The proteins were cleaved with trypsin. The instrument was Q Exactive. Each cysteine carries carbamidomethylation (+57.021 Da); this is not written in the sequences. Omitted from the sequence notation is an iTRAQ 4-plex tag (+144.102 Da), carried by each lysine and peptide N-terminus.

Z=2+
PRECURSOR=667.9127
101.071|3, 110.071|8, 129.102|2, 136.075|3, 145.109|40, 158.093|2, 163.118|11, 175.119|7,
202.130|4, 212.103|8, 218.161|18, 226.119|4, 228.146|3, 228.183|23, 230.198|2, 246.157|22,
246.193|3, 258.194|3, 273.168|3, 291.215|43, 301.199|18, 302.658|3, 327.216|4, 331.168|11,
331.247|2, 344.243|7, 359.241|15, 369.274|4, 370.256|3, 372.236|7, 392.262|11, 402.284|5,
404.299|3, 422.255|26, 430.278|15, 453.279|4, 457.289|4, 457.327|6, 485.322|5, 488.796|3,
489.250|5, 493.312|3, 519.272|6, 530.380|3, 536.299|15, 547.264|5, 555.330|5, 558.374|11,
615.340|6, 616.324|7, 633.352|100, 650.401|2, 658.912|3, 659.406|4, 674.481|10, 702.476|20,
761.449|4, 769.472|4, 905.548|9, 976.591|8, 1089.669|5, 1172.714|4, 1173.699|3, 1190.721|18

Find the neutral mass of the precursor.
With 1.00728 as the proton mass, (m/z − 1.00728) × 2 = 1333.811 Da.

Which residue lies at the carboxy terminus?
Residue: lysine (K).

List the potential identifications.
TLAKPNMK
Assignment confidence: secure, 99%

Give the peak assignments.
- whole tag, 145.109
- internal PN, 212.103
- a1, 218.161
- b1, 246.157
- y1, 291.215
- a2, 331.247
- internal AK, 344.243
- b2, 359.241
- internal KP, 370.256
- a3, 402.284
- y2, 422.255
- b3, 430.278
- y5++, 453.279
- b6++, 457.289
- internal LAK, 457.327
- y6++, 488.796
- y3-NH3, 519.272
- y3, 536.299
- y4-H2O, 615.340
- y4-NH3, 616.324
- y4, 633.352
- prec-H2O++, 658.912
- prec-NH3++, 659.406
- a4, 674.481
- b4, 702.476
- y5, 905.548
- y6, 976.591
- y7, 1089.669